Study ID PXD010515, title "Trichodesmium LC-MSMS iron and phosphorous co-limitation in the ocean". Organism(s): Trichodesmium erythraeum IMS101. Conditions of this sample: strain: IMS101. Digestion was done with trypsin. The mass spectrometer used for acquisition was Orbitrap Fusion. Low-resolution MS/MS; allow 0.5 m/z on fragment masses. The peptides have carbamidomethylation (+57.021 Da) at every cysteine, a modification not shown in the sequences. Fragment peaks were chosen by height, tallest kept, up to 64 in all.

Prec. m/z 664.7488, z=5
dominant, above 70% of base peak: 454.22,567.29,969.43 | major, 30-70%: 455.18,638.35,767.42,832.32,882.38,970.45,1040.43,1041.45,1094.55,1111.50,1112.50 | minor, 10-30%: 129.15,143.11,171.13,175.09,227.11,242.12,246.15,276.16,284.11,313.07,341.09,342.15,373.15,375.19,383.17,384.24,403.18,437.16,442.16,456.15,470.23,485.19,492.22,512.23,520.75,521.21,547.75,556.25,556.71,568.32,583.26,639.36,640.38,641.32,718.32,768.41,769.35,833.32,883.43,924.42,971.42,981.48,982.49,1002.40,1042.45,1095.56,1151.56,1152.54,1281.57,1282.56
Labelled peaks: 175.09 y1 +R | 246.15 y2 +A | 383.17 y3 +H | 454.22 y4 +A | 567.29 y5 +I | 284.11 y5^2 | 638.35 y6 +A | 767.42 y7 +E | 882.38 y8 +D | 969.43 y9 +S | 485.19 y9^2 | 1040.43 y10 +A | 520.75 y10^2 | 1111.50 y11 +A | 1281.57 y13 +GL | 276.16 b2 +FK | 492.22 b4 +SE | 718.32 b6 +PE | 832.32 b7 +N | 1002.40 b9 +LG | 437.16 y4-NH3 | 568.32 y5+i | 639.36 y6+i | 768.41 y7+i | 833.32 b7+i | 883.43 y8+i | 970.45 y9+i | 1041.45 y10+i | 1112.50 y11+i | 1282.56 y13+i
Leading candidate: FKSEPENLGPDLEKVELIGLAASDEAIAHAR
Confidence: very high, 99%
Also possible: none in contention
Modifications: none
Precursor mass error: -0.6 ppm
Intensity explained: 63%
Cleavages seen: 17 of 30
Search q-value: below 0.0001
Protein match: Probable cytosol aminopeptidase (pepA, Q11A96)
Taxon: Trichodesmium erythraeum
Measured neutral mass: 3318.708 Da
Order not shown by the fragments: F1-K2, S3-E4, P5-E6, L8-G9, P10-I18, G19-L20